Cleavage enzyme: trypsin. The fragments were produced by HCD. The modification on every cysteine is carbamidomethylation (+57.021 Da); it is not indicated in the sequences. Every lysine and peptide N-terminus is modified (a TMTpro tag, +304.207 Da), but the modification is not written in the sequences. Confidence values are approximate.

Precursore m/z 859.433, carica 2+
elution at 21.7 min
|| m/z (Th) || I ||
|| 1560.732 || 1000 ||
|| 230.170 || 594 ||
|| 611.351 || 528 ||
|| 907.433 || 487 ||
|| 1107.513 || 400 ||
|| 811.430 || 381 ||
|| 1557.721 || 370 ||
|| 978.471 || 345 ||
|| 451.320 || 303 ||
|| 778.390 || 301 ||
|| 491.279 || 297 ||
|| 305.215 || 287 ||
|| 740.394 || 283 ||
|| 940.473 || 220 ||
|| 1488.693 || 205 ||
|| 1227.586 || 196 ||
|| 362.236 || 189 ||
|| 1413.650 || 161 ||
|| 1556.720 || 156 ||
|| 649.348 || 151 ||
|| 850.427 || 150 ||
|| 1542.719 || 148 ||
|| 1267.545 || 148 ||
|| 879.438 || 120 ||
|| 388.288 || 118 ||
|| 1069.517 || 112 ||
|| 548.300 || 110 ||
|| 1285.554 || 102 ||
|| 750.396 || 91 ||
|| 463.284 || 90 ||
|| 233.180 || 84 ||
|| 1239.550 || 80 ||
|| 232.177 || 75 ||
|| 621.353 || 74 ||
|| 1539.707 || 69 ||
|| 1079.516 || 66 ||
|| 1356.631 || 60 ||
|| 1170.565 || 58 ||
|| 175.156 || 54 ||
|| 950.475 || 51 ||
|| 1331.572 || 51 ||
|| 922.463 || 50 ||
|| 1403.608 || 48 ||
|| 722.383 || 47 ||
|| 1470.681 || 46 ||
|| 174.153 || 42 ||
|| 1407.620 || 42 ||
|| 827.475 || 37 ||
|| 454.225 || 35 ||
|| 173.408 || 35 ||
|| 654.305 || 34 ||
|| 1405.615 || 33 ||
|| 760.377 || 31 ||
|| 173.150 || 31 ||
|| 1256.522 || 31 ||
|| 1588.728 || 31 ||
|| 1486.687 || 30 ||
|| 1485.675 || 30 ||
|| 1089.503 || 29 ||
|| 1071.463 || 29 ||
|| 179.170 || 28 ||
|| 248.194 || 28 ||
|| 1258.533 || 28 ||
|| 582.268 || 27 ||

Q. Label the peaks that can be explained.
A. y1 451.320, y2 611.351, y3 740.394, y4 811.430, y5 940.473, y6 1069.517, y7 1170.565, y8 1227.586, y9 1356.631, b1 362.236, b2 491.279, b3 548.300, b4 649.348, b5 778.390, b6 907.433, b7 978.471, b8 1107.513, b9 1267.545, y3-H2O 722.383, y5-H2O 922.463, b5-H2O 760.377, b8-H2O 1089.503, a2 463.284, a4 621.353, a5 750.396, a6 879.438, a7 950.475, a8 1079.516, a9 1239.550, parent-H2O^2 850.427, intact tag 305.215

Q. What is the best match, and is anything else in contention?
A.
1. GEGTEEAECK 0.99

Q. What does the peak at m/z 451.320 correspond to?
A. m/z 451.320, ion y1, the last residue (K), charge 1+.